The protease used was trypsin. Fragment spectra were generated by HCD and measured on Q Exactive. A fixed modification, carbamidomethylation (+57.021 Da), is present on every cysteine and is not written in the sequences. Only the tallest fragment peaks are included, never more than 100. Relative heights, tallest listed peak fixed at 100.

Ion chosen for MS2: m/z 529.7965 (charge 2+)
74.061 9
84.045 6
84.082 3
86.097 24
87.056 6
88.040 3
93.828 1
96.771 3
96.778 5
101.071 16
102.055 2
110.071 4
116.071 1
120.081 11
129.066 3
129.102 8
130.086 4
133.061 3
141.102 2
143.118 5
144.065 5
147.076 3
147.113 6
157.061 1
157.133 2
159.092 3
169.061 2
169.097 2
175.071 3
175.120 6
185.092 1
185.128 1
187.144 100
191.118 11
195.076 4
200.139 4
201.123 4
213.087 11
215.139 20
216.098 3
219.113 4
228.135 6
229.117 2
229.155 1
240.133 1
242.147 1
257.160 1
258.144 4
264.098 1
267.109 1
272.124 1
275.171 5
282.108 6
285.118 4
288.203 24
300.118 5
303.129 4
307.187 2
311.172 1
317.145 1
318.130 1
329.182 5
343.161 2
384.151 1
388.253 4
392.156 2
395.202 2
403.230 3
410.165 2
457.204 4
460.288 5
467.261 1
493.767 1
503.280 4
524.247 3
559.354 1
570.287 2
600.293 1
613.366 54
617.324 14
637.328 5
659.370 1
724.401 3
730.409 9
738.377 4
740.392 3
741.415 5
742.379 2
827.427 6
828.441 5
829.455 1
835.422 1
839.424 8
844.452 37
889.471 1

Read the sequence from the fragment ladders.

Converting the precursor at m/z 529.7965 (2+) to neutral mass gives 1057.578 Da.

y ladder (C-terminus first), start = water + proton (19.018):
y1 147.113: +128.095 = K
y2 275.171: +128.058 = Q
y3 388.253: +113.082 = L/I
y4 503.280: +115.027 = D
y5 617.324: +114.044 = N
y6 730.409: +113.085 = L/I
y7 844.452: +114.043 = N
Subtracting the last y ion from MH+: 214.13 = a gap (could be L/I + T, in either order)

b ladder as read from the N-terminus, with a proton (1.007) as the base:
b2 215.139: +214.132 = a gap (could be L/I + T, in either order)
b3 329.182: +114.043 = N

These singly charged ions give only part of the sequence: {214.132}NLNDLQK. L = Leu or Ile.

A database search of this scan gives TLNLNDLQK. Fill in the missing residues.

- TL: calculated 214.132, observed 214.132
Peptide mass: 1057.577 Da (calculated).

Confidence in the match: firm, 99%
Fragment ions:
| m/z | ion |
|---|---|
| 74.061 | a1 |
| 84.045 | Imm-Q-NH3 |
| 84.082 | Imm-K-NH3 |
| 86.097 | Imm-L/I |
| 87.056 | Imm-N |
| 88.040 | Imm-D |
| 101.071 | Imm-Q |
| 129.102 | y1-H2O |
| 130.086 | y1-NH3 |
| 147.113 | y1 |
| 187.144 | a2 |
| 200.139 | internal-LN-CO |
| 201.123 | internal-DL-CO |
| 215.139 | b2 |
| 228.135 | internal-LN |
| 229.117 | internal-DL |
| 242.147 | internal-LQ |
| 257.160 | y2-H2O |
| 258.144 | y2-NH3 |
| 275.171 | y2 |
| 311.172 | b3-H2O |
| 329.182 | b3 |
| 343.161 | internal-LND |
| 388.253 | y3 |
| 457.204 | internal-NLND |
| 503.280 | y4 |
| 600.293 | y5-NH3 |
| 617.324 | y5 |
| 730.409 | y6 |
| 827.427 | y7-NH3 |
| 844.452 | y7 |
Looks chimeric with: AFTTLEGYR/2 at m/z 529.27, with y1 175.120, b2 219.113, y3 395.202, y4 524.247, y5 637.328, y6 738.377, y7 839.424